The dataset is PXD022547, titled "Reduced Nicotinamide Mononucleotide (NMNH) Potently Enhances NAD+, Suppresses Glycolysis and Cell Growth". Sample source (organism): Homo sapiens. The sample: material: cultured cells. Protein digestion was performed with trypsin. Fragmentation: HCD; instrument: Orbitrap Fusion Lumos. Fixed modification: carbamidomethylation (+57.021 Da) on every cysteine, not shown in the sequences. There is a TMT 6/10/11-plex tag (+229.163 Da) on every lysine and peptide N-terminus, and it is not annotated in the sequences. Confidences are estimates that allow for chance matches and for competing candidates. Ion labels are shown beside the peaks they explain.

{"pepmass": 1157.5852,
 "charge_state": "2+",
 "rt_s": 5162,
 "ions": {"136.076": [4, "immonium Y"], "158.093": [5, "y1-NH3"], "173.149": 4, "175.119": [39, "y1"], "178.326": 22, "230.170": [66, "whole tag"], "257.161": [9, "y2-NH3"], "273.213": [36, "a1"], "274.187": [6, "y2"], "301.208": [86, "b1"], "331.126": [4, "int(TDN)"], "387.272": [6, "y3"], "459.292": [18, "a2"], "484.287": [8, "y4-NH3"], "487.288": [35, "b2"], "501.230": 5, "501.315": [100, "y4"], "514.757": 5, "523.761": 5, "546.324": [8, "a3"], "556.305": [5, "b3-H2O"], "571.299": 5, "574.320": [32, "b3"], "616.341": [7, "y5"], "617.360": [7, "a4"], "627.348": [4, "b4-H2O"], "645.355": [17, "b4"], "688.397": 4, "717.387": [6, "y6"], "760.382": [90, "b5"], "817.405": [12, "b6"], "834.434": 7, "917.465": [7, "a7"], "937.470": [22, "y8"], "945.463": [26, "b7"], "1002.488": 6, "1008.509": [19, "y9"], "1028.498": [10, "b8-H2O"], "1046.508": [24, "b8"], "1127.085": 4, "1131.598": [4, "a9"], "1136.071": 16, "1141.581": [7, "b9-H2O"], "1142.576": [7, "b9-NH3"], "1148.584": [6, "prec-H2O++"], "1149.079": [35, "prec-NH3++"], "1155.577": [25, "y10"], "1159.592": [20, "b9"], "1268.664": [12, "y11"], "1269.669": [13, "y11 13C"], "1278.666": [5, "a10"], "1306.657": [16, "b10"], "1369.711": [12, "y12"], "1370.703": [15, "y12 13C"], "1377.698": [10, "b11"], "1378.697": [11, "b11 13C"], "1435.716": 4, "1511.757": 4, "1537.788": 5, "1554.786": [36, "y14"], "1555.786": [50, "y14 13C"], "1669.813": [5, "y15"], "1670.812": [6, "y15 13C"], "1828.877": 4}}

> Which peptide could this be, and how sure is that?
AWSADGQTLFAGYTDNLVR
Match probability: 99%

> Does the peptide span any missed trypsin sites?
No missed sites.

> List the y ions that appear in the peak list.
y1, y2, y3, y4, y5, y6, y8, y9, y10, y11, y12, y14 and y15.